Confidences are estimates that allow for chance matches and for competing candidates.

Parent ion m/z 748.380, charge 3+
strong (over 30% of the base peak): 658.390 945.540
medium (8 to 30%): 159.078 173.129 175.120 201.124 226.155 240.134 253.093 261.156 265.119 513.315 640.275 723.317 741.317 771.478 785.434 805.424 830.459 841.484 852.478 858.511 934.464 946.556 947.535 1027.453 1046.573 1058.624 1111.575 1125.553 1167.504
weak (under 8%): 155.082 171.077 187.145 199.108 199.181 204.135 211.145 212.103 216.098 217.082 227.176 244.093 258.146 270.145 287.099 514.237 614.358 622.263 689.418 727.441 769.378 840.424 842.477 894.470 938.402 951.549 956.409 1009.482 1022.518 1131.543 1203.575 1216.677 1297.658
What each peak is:
- y1 +R, 175.120
- y6, 658.390
- y7 +I, 771.478
- y8 +S, 858.511
- y9 +S, 945.540
- y10 +L, 1058.624
- y12 +GT, 1216.677
- b2 +HD, 253.093
- b6, 640.275
- b7 +T, 741.317
- b9 +SQ, 956.409
- b10 +A, 1027.453
- y8-NH3, 841.484
- b6-H2O, 622.263
- b7-H2O, 723.317
- b9-H2O, 938.402
- b12-H2O, 1167.504
- int. GT, 159.078
- int. LS-CO, 173.129
- int. PT, 199.108
- int. LS, 201.124
- int. IP, 211.145
- int. QS, 216.098
- int. DQ, 244.093
- int. PTA, 270.145
Candidate sequences:
  HDQSTATSQAGTLSSIPTALTR (confidence 0.99)
PTMs: none; Molecular formula: C92H155N29O36; Share of listed intensity explained: 57%; Protein: E3 ubiquitin-protein ligase HUWE1 (HUWE1, Q7Z6Z7); Residues: 2629-2650; Species: Homo sapiens; Measured neutral mass: 2242.118 Da

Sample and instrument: The sample derives from Homo sapiens. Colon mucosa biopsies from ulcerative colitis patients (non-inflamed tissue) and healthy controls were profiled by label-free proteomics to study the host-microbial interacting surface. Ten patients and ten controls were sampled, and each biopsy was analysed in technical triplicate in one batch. Experimental condition: material: colon mucosa biopsy (sigmoid); clinical group: healthy control; method: nanoLC C18, Q Exactive Plus, positive DDA, label-free. The fragments were produced by HCD.